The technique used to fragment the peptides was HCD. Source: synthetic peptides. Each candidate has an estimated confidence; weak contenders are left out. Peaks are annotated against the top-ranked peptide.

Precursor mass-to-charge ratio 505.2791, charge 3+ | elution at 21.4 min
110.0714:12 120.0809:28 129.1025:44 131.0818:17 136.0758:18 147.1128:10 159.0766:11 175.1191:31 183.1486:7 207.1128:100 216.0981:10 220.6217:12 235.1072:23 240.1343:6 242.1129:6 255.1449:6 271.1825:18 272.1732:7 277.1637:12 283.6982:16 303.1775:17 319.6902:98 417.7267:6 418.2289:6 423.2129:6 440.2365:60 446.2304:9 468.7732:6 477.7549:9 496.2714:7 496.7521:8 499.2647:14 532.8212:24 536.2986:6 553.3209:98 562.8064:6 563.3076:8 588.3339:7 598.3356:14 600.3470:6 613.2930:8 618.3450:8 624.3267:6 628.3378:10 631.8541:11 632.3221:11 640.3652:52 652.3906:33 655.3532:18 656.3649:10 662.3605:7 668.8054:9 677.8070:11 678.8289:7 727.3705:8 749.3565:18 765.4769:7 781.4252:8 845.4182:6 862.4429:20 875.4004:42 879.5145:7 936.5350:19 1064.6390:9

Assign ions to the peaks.
mz,ion
110.0714,imm. H
120.0809,imm. F
175.1191,y1
207.1128,a2
216.0981,internal-SQ
220.6217,y3 2+
235.1072,b2
277.1637,y4 2+
303.1775,y2
423.2129,y3-NH3
440.2365,y3
468.7732,y8 2+
532.8212,y9 2+
536.2986,y4-NH3
553.3209,y4
588.3339,y10-NH3 2+
631.8541,y11-NH3 2+
640.3652,y11 2+
652.3906,y5
749.3565,b7
765.4769,y6
845.4182,b8-NH3
862.4429,b8
879.5145,y7
936.5350,y8
1064.6390,y9

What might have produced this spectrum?
#1 SFSQKGNLVLHQR 0.99

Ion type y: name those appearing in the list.
y1, y2, y3, y4, y5, y6, y7, y8, y9 and y11.

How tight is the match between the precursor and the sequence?
The error is -0.4 ppm relative to the theoretical m/z of 505.2793.

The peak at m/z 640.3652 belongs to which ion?
That peak, m/z 640.3652, is y11 2+: the last 11 residues (SQKGNLVLHQR), charge 2+.